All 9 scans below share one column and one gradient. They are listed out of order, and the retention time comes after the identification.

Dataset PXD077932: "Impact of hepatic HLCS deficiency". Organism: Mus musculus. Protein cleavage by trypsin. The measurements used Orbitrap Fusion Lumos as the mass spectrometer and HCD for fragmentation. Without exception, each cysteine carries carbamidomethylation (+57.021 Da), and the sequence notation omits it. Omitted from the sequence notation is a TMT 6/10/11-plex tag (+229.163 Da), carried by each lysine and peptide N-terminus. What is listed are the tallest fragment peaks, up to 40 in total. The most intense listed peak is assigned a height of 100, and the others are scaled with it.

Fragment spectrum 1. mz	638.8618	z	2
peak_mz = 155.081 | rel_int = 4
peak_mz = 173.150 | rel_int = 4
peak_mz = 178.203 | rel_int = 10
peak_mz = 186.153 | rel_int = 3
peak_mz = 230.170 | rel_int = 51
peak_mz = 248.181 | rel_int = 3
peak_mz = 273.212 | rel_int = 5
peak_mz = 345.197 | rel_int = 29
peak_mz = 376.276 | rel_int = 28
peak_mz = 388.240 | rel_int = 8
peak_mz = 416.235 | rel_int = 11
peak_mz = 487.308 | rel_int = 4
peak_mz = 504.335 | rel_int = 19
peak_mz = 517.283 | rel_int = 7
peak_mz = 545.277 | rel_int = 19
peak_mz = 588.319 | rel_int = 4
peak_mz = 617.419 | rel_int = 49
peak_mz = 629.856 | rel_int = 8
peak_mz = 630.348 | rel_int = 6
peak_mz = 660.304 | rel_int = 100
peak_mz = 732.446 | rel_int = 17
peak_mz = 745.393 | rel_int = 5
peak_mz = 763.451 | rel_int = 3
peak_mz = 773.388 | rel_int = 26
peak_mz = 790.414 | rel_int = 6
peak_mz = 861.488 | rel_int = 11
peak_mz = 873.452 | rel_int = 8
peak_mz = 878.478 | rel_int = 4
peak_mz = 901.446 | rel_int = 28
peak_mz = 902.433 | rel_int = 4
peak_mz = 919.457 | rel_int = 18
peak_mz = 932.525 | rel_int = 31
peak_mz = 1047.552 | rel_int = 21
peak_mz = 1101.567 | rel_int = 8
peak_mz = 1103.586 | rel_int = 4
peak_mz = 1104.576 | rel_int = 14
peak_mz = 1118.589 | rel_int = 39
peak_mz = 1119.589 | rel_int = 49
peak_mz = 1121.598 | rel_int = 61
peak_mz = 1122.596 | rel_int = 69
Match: DAEDLQK - 0.99
Peak labels: [(230.170, "intact tag"), (345.197, "b_1"), (376.276, "y_1"), (388.240, "a_2"), (416.235, "b_2"), (487.308, "y_2-NH3"), (504.335, "y_2"), (517.283, "a_3"), (545.277, "b_3"), (617.419, "y_3"), (629.856, "parent-H2O++"), (630.348, "parent-NH3++"), (660.304, "b_4"), (732.446, "y_4"), (745.393, "a_5"), (773.388, "b_5"), (861.488, "y_5"), (873.452, "a_6"), (901.446, "b_6"), (932.525, "y_6")]
Elution time: 36.0 minutes

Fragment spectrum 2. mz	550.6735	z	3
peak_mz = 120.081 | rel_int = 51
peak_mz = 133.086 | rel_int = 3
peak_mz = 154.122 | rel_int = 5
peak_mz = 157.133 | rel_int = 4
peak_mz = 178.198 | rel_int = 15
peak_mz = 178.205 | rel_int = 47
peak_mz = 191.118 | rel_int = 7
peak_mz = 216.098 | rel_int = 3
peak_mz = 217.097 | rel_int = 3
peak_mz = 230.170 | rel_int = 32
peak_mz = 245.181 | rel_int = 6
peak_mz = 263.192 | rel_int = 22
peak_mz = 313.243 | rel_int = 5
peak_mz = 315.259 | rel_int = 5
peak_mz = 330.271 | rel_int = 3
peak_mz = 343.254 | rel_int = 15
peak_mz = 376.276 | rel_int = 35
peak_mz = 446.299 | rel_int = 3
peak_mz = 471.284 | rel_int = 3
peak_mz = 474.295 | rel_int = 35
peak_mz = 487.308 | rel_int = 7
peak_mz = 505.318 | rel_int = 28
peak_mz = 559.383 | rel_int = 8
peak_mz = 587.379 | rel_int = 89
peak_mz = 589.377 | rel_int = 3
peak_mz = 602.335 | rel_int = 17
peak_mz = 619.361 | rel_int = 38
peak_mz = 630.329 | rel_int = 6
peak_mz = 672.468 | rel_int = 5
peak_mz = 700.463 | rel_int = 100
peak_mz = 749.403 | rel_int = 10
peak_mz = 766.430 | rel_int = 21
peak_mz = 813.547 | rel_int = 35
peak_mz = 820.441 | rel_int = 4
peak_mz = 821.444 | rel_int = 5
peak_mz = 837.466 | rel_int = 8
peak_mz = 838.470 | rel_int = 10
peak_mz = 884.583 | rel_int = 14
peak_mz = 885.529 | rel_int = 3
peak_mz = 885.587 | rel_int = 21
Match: LMLILAFNEK - 0.99
Peak labels: [(120.081, "imm F"), (230.170, "intact tag"), (315.259, "a_1"), (343.254, "b_1"), (376.276, "y_1"), (446.299, "a_2"), (474.295, "b_2"), (487.308, "y_2-H2O"), (505.318, "y_2"), (559.383, "a_3"), (587.379, "b_3"), (602.335, "y_3-NH3"), (619.361, "y_3"), (672.468, "a_4"), (700.463, "b_4"), (749.403, "y_4-NH3"), (766.430, "y_4"), (813.547, "b_5"), (820.441, "y_5-NH3"), (837.466, "y_5"), (884.583, "b_6")]
Elution time: 80.0 minutes

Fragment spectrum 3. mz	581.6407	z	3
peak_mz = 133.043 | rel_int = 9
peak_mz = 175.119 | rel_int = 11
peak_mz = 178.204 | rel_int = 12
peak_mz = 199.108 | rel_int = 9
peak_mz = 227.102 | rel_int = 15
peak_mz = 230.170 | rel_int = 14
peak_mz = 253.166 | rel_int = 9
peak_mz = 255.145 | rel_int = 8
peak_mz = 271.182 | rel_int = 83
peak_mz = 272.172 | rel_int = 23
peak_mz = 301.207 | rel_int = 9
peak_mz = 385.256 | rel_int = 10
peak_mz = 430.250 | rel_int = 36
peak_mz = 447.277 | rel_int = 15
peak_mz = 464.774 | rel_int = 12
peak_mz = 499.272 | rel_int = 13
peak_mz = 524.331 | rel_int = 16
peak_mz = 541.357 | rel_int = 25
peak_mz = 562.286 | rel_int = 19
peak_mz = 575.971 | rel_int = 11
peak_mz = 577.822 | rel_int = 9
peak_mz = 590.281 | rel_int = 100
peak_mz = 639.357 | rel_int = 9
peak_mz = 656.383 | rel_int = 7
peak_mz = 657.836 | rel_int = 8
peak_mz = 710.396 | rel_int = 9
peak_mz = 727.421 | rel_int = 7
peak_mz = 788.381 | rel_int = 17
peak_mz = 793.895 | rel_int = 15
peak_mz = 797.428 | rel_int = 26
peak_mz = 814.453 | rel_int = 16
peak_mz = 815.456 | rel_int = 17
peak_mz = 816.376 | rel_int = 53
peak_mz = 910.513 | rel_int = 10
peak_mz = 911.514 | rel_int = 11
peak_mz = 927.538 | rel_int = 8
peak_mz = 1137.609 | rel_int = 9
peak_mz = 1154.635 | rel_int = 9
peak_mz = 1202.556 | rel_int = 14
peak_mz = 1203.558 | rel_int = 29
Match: AECPELSADLRPR - 0.99
Peak labels: [(133.043, "imm C(cam)"), (175.119, "y_1"), (199.108, "int. PE-CO"), (227.102, "int. PE"), (230.170, "intact tag"), (255.145, "y_2-NH3"), (271.182, "y_4++"), (272.172, "y_2"), (301.207, "b_1"), (430.250, "b_2"), (524.331, "y_4-NH3"), (541.357, "y_4"), (562.286, "a_3"), (590.281, "b_3"), (639.357, "y_5-NH3"), (656.383, "y_5"), (710.396, "y_6-NH3"), (727.421, "y_6"), (788.381, "a_5"), (797.428, "y_7-NH3"), (814.453, "y_7"), (816.376, "b_5"), (910.513, "y_8-NH3"), (911.514, "y_8-NH3 13C"), (927.538, "y_8"), (1202.556, "b_9")]
Elution time: 45.9 minutes

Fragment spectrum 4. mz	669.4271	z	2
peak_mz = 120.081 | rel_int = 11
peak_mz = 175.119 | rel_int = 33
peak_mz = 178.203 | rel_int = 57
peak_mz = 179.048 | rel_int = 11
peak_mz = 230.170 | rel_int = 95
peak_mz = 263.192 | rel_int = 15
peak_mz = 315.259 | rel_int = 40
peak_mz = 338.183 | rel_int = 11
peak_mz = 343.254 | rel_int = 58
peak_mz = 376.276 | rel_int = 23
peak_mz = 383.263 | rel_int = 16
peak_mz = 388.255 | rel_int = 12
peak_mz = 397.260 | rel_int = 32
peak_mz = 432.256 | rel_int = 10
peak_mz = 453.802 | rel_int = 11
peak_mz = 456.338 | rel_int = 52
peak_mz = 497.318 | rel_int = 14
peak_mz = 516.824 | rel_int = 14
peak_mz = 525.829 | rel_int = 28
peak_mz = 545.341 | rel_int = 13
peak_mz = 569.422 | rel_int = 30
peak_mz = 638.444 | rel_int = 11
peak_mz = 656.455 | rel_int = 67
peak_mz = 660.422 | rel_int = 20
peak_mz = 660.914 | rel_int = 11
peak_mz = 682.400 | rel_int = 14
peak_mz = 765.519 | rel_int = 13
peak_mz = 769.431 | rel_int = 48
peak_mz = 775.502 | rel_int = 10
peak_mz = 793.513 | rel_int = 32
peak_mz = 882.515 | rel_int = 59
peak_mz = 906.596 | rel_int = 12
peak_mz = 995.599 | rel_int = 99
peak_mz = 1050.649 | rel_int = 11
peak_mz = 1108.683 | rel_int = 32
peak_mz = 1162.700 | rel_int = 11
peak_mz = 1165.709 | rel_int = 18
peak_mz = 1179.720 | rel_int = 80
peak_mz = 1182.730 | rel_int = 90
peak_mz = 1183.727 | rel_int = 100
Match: LLISHLSGIR - 0.99
Peak labels: [(175.119, "y_1"), (230.170, "intact tag"), (315.259, "a_1"), (338.183, "int. ISH"), (343.254, "b_1"), (388.255, "b_5-H2O++"), (397.260, "b_5++"), (432.256, "y_4"), (453.802, "b_6++"), (456.338, "b_2"), (497.318, "b_7++"), (516.824, "b_8-H2O++"), (525.829, "b_8++"), (545.341, "y_5"), (569.422, "b_3"), (638.444, "b_4-H2O"), (656.455, "b_4"), (660.422, "parent-H2O++"), (660.914, "parent-NH3++"), (682.400, "y_6"), (765.519, "a_5"), (769.431, "y_7"), (775.502, "b_5-H2O"), (793.513, "b_5"), (882.515, "y_8"), (906.596, "b_6"), (995.599, "y_9"), (1050.649, "b_8")]
Elution time: 60.4 minutes

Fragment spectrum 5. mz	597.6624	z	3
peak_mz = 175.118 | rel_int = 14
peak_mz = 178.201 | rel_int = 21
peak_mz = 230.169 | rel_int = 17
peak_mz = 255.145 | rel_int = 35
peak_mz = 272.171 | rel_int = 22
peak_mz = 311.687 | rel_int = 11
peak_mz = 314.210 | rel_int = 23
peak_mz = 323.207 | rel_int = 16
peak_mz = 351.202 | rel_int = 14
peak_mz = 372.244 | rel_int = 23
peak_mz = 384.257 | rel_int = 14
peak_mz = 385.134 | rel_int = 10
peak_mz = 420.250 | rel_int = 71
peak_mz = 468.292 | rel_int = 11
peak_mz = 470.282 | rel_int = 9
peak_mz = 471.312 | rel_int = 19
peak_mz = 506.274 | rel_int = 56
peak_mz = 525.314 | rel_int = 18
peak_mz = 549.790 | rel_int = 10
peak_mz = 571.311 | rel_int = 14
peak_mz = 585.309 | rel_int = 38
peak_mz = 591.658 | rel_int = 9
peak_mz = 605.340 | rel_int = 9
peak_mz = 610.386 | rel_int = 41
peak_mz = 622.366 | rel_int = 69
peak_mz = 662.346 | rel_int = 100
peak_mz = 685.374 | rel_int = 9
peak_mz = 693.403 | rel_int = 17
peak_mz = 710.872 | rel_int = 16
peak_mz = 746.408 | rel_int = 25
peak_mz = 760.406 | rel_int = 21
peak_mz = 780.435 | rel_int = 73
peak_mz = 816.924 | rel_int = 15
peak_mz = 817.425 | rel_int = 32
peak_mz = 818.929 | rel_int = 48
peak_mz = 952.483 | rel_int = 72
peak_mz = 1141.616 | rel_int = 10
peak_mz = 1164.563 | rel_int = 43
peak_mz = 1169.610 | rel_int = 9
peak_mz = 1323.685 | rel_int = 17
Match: AAVRPDGDSAPGPVPR - 0.99
Peak labels: [(175.118, "y_1"), (230.169, "intact tag"), (255.145, "y_2-NH3"), (272.171, "y_2"), (311.687, "y_6++"), (314.210, "b_4++"), (351.202, "int. PGPV"), (372.244, "b_2"), (385.134, "int. PDGD"), (420.250, "b_6++"), (468.292, "y_4"), (471.312, "b_3"), (506.274, "b_8++"), (525.314, "y_5"), (549.790, "b_9++"), (585.309, "b_10++"), (591.658, "parent-H2O+++"), (605.340, "y_6-NH3"), (610.386, "b_4-NH3"), (622.366, "y_6"), (662.346, "b_12++"), (693.403, "y_7"), (710.872, "b_13++"), (760.406, "b_14++"), (780.435, "y_8"), (952.483, "y_10"), (1141.616, "a_10"), (1164.563, "y_12"), (1169.610, "b_10"), (1323.685, "b_12")]
Elution time: 32.0 minutes

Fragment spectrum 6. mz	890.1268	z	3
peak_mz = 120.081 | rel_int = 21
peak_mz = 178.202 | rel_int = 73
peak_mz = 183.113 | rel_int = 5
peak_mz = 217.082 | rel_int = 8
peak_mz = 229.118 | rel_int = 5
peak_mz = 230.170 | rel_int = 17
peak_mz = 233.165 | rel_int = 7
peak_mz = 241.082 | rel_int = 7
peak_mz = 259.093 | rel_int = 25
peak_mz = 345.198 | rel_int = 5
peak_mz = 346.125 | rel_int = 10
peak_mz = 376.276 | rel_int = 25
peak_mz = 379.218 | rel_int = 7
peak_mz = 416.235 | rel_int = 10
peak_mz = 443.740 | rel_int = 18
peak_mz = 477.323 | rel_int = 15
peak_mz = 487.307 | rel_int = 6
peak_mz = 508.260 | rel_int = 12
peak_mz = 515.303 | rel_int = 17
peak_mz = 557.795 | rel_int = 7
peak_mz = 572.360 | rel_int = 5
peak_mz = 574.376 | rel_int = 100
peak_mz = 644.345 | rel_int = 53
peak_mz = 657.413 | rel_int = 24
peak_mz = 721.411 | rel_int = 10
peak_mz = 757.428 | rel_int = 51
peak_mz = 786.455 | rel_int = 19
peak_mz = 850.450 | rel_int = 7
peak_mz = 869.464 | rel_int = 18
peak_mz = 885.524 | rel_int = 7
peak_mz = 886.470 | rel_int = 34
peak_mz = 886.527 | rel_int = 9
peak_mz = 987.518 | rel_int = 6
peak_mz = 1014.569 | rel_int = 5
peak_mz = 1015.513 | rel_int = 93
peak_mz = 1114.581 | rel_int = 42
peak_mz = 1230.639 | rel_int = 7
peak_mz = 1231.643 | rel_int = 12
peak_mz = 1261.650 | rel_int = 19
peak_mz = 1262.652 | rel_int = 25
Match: DAVEIEEVFISEEVEM[Oxidation]PTK - 0.99
Peak labels: [(120.081, "imm F"), (217.082, "int. SE"), (229.118, "int. VE"), (230.170, "intact tag"), (241.082, "int. EE-H2O"), (259.093, "int. EE"), (345.198, "b_1"), (346.125, "int. SEE"), (376.276, "y_1"), (416.235, "b_2"), (477.323, "y_2"), (487.307, "a_3"), (515.303, "b_3"), (574.376, "y_3"), (644.345, "b_4"), (657.413, "y_4-CH4SO"), (721.411, "y_4"), (757.428, "b_5"), (786.455, "y_5-CH4SO"), (850.450, "y_5"), (885.524, "y_6-CH4SO"), (886.470, "b_6"), (987.518, "a_7"), (1014.569, "y_7-CH4SO"), (1015.513, "b_7"), (1114.581, "b_8"), (1230.639, "y_9-CH4SO"), (1261.650, "b_9"), (1262.652, "b_9 13C")]
Elution time: 73.8 minutes

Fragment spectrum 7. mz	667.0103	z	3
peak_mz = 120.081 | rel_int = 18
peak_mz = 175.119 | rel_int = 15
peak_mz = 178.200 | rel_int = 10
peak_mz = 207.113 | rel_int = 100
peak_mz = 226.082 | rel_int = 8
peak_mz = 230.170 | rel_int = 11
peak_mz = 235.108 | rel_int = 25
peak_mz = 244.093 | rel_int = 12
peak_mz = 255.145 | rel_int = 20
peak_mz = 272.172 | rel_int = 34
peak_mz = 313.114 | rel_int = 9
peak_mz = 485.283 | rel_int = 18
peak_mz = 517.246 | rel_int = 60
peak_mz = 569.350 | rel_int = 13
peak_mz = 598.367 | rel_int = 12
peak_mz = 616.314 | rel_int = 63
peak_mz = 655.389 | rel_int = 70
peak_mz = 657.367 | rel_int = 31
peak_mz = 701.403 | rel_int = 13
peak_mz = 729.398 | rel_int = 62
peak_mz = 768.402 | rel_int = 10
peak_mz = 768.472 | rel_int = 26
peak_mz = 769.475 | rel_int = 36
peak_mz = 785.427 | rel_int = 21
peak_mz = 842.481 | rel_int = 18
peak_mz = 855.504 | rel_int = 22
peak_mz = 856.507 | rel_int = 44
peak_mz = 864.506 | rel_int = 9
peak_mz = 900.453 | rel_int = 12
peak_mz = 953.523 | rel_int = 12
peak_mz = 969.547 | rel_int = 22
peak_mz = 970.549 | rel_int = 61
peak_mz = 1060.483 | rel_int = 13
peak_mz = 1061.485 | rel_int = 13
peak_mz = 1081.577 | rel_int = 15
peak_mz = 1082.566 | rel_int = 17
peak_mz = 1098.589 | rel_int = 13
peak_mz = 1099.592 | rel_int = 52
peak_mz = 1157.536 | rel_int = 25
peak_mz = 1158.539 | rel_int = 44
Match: GDDVLLPCDQPSNLAR - 0.99
Peak labels: [(175.119, "y_1"), (230.170, "intact tag"), (517.246, "b_3"), (616.314, "b_4"), (657.367, "y_6"), (701.403, "a_5"), (729.398, "b_5"), (768.402, "y_7-NH3"), (785.427, "y_7"), (842.481, "b_6"), (900.453, "y_8"), (1060.483, "y_9"), (1061.485, "y_9 13C"), (1157.536, "y_10")]
Elution time: 56.6 minutes

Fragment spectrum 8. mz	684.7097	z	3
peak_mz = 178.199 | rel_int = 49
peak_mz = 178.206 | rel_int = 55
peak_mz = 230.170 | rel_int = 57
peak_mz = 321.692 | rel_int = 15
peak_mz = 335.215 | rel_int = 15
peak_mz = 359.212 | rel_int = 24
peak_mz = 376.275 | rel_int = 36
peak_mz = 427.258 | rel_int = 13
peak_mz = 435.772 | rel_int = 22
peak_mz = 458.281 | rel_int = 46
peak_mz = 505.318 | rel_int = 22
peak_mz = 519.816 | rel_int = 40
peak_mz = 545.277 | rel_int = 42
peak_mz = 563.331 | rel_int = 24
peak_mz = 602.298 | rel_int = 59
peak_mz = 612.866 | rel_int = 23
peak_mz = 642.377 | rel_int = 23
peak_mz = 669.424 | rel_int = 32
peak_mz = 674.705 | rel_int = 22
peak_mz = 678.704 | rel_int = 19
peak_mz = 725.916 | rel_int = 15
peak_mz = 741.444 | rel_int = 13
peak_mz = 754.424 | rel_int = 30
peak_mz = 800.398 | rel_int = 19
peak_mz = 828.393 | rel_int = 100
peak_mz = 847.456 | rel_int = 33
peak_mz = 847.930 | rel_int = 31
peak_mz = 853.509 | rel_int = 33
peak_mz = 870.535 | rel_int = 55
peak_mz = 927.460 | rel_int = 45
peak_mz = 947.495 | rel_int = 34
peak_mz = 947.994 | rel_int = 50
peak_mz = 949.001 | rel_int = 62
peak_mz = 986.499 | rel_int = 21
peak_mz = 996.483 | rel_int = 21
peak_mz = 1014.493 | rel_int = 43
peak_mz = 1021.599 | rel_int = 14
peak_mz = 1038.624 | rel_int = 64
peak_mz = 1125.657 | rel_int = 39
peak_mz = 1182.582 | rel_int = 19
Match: EGEGPEVSPAPSPGRK - 0.99
Peak labels: [(230.170, "intact tag"), (335.215, "y_4-NH3++"), (359.212, "b_1"), (376.275, "y_1"), (427.258, "y_6-NH3++"), (435.772, "y_6++"), (519.816, "y_8++"), (545.277, "b_3"), (563.331, "y_9++"), (602.298, "b_4"), (612.866, "y_10++"), (669.424, "y_4-NH3"), (678.704, "parent-H2O+++"), (725.916, "y_12++"), (754.424, "y_13++"), (800.398, "a_6"), (828.393, "b_6"), (847.456, "y_15++"), (853.509, "y_6-NH3"), (870.535, "y_6"), (927.460, "b_7"), (986.499, "a_8"), (996.483, "b_8-H2O"), (1014.493, "b_8"), (1021.599, "y_8-NH3"), (1038.624, "y_8"), (1125.657, "y_9"), (1182.582, "b_10")]
Elution time: 32.9 minutes

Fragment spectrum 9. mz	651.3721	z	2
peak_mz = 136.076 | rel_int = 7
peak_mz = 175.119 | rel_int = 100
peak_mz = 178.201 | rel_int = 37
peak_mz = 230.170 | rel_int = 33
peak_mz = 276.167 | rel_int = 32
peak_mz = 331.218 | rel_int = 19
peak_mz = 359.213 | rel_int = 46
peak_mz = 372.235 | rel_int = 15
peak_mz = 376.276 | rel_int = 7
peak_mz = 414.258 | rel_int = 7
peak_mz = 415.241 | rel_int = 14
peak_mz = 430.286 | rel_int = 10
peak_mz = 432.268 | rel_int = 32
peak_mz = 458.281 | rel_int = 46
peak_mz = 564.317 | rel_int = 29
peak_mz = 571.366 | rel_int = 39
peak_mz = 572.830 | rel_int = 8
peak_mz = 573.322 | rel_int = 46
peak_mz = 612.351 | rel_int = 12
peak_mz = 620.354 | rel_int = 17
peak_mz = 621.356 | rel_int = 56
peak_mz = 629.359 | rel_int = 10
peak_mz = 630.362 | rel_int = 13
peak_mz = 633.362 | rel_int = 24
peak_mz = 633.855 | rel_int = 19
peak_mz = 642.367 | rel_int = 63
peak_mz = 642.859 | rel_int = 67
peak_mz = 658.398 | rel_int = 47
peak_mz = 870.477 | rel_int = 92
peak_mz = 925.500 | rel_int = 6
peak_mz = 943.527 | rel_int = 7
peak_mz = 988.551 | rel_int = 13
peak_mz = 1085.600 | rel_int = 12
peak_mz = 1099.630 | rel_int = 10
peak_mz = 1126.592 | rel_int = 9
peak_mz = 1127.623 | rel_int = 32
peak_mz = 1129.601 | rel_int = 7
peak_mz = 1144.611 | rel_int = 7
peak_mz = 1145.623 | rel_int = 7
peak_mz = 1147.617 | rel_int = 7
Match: EVISPDTRR - 0.99
Peak labels: [(175.119, "y_1"), (230.170, "intact tag"), (331.218, "y_2"), (359.213, "b_1"), (414.258, "y_3-H2O"), (415.241, "y_3-NH3"), (430.286, "a_2"), (432.268, "y_3"), (458.281, "b_2"), (564.317, "b_8++"), (571.366, "b_3"), (642.367, "parent-H2O++"), (642.859, "parent-NH3++"), (658.398, "b_4"), (870.477, "b_6"), (943.527, "y_8"), (1099.630, "a_8"), (1127.623, "b_8")]
Elution time: 26.4 minutes